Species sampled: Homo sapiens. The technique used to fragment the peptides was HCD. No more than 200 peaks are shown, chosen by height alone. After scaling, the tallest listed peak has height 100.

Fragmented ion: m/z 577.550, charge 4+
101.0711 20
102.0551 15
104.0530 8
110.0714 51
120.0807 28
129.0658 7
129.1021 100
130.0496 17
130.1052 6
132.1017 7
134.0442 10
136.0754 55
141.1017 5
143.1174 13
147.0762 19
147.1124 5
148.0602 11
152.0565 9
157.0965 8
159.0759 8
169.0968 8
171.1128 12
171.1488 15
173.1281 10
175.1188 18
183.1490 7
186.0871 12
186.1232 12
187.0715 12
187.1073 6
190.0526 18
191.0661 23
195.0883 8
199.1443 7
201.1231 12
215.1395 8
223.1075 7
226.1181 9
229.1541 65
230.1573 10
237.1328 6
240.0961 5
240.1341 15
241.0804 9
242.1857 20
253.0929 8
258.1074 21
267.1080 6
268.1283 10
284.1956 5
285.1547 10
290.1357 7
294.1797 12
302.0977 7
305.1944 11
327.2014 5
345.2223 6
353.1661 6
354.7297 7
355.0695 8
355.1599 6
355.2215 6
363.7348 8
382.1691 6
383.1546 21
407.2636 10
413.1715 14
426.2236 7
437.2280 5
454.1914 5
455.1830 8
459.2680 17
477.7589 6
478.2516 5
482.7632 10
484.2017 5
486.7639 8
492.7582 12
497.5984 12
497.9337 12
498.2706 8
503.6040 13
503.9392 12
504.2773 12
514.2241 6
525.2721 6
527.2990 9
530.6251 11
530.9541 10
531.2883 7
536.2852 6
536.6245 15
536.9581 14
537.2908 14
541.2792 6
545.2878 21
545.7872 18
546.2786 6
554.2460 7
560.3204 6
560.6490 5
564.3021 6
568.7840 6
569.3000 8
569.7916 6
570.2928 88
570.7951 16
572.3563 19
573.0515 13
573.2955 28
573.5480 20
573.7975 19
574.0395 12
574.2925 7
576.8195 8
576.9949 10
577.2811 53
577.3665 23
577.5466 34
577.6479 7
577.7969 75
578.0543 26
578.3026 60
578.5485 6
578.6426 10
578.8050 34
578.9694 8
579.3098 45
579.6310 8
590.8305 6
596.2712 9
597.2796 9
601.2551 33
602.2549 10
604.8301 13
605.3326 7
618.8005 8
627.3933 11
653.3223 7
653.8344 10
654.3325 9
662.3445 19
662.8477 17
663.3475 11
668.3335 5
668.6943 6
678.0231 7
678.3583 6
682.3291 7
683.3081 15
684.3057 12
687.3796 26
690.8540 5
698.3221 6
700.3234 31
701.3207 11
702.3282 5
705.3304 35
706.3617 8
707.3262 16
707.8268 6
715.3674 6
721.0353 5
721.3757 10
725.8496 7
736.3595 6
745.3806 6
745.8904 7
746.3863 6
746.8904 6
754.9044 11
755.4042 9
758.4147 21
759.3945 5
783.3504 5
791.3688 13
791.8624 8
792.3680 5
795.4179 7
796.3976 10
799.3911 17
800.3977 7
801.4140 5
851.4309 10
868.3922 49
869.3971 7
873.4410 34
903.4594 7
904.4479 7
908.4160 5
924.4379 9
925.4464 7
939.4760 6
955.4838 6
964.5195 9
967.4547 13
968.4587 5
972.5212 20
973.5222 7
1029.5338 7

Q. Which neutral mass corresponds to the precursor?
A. 2306.171 Da, i.e. (m/z − 1.00728) × 4.

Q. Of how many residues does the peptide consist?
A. It contains 20 residues.

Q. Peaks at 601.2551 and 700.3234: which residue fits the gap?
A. With a residue mass of 99.0684, valine (V) matches the gap of 99.0683.

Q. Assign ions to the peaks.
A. 147.0762 y1 | 413.1715 y3 | 514.2241 y4 | 601.2551 y5 | 700.3234 y6 | 799.3911 y7 | 492.7582 y9²⁺ | 618.8005 y11²⁺ | 668.3335 y12²⁺ | 725.8496 y13²⁺ | 791.3688 y14²⁺ | 955.4838 y17²⁺ | 627.3933 b5 | 363.7348 b6²⁺ | 972.5212 b8 | 486.7639 b8²⁺ | 604.8301 b10²⁺ | 662.3445 b11²⁺ | 690.8540 b12²⁺ | 754.9044 b13²⁺ | 503.6040 b13³⁺ | 536.6245 b14³⁺ | 678.0231 b18³⁺ | 721.0353 b19³⁺ | 129.0658 y1-H2O | 130.0496 y1-NH3 | 258.1074 y2-H2O | 305.1944 b5-H2O²⁺ | 354.7297 b6-H2O²⁺ | 355.2215 b6-NH3²⁺ | 477.7589 b8-H2O²⁺ | 478.2516 b8-NH3²⁺ | 527.2990 b9-H2O²⁺ | 653.8344 b11-NH3²⁺ | 745.8904 b13-H2O²⁺ | 101.0711 a1 | 573.0515 precursor-H2O⁴⁺ | 573.2955 precursor-NH3⁴⁺ | 102.0551 E immonium | 104.0530 M immonium | 110.0714 H immonium | 503.9392 b13³⁺ iso1 | 504.2773 b13³⁺ iso2 | 536.9581 b14³⁺ iso1 | 537.2908 b14³⁺ iso2 | 573.5480 precursor-NH3⁴⁺ iso1 | 573.7975 precursor-NH3⁴⁺ iso2 | 602.2549 y5 iso1 | 605.3326 b10²⁺ iso1 | 654.3325 b11-NH3²⁺ iso1 | 662.8477 b11²⁺ iso1 | 663.3475 b11²⁺ iso2 | 678.3583 b18³⁺ iso1 | 701.3207 y6 iso1 | 702.3282 y6 iso2 | 721.3757 b19³⁺ iso1 | 746.3863 b13-H2O²⁺ iso1 | 746.8904 b13-H2O²⁺ iso2 | 755.4042 b13²⁺ iso1 | 800.3977 y7 iso1 | 973.5222 b8 iso1

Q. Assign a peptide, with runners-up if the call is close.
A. QIRTKVMDVHDGKVVSTHEQ [very high, 99%]

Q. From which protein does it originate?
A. Keratin, type I cytoskeletal 14 (KRT14, P02533), residues 447 to 466.

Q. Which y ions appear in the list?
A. y1, y3, y4, y5, y6, y7, y9, y11, y12, y13, y14 and y17.

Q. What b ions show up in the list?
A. b5, b6, b8, b10, b11, b12, b13, b14, b18 and b19.

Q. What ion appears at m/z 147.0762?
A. m/z 147.0762 is y1: the last residue (Q), charge 1+.